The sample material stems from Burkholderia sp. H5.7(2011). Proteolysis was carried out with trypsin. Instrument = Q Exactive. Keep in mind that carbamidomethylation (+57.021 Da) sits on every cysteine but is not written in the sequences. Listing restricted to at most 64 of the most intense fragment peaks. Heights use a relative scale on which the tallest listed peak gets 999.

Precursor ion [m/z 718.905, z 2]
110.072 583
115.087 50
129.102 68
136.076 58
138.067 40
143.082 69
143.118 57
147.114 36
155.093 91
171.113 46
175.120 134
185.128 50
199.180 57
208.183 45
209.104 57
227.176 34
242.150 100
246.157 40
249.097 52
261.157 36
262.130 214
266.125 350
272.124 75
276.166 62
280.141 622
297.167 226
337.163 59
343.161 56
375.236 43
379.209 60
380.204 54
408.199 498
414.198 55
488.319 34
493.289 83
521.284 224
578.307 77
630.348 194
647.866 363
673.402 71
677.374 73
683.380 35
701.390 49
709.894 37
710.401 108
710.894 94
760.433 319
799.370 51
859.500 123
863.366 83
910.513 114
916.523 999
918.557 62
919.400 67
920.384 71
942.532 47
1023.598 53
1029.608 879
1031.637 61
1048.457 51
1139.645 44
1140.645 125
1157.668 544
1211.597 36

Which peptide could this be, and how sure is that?
#1 AAHQLGVSNALVTR (prob. 99%)

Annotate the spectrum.
110.072 (H immonium), 115.087 (a2), 143.082 (b2), 143.118 (LG-28 internal), 171.113 (LG internal), 175.120 (y1), 185.128 (AL internal), 209.104 (AH internal), 242.150 (QL internal), 262.130 (b3-18), 266.125 (HQ internal), 276.166 (y2), 280.141 (b3), 337.163 (AHQ internal), 375.236 (y3), 379.209 (HQL internal), 380.204 (a4), 408.199 (b4), 488.319 (y4), 493.289 (a5), 521.284 (b5), 578.307 (b6), 647.866 (y12^2), 673.402 (y6), 677.374 (b7), 683.380 (y13^2), 709.894 (p-18^2), 760.433 (y7), 859.500 (y8), 916.523 (y9), 1029.608 (y10), 1139.645 (y11-18), 1140.645 (y11-17), 1157.668 (y11)
Looks chimeric with: AAEAALGAAHITVNK, 2+, precursor 718.90. Ions: 147.114 (y1), 261.157 (y2), 272.124 (b3), 343.161 (b4), 414.198 (b5), 910.513 (y9), 1023.598 (y10)